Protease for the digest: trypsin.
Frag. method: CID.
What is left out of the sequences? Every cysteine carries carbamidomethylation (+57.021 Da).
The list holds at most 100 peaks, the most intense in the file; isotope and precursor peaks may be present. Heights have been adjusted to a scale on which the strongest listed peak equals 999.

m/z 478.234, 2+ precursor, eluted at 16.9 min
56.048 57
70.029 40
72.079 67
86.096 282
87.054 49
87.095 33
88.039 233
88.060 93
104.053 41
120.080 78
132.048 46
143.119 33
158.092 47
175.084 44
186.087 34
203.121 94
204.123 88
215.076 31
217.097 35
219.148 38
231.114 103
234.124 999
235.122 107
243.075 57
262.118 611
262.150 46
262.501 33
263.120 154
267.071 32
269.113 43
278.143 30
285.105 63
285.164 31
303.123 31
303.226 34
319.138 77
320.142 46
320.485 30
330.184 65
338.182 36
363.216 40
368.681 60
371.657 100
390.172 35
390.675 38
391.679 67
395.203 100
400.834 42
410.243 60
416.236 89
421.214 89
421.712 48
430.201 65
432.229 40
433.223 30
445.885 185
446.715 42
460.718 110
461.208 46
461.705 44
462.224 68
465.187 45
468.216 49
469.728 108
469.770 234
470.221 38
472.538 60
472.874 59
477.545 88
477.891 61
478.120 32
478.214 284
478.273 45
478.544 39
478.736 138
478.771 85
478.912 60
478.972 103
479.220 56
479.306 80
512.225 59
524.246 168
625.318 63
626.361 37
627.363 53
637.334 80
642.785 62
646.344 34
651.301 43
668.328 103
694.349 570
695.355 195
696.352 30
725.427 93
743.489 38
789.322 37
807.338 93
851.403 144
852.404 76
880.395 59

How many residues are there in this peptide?
8 residues.

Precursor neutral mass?
Evaluating 2 × (m/z − 1.00728) gives 954.453 Da.

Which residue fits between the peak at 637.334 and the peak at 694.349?
The observed gap, 57.015, agrees with the residue mass of glycine (G), 57.021.

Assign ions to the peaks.
immonium L/I (86.096), a1 (87.054), immonium F (120.080), y1-NH3 (158.092), a2 (234.124), b2 (262.118), b2 isotope (263.120), b3 (319.138), y2 (338.182), y3 (395.203), y7++ (421.214), y7++ isotope (421.712), b4 (432.229), p-NH3++ (469.728), y4 (524.246), y5 (637.334), y6 (694.349), y6 isotope (695.355), y6 2nd isotope (696.352)

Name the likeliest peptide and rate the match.
NFGLEGYR
P(correct): 0.99

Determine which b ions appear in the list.
b2, b3 and b4.

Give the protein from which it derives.
Sperm acrosome membrane-associated protein 3 (SPACA3, F7AAD0), residues 49 to 56.

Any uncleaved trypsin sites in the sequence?
None were missed.

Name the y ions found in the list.
y2, y3, y4, y5, y6 and y7.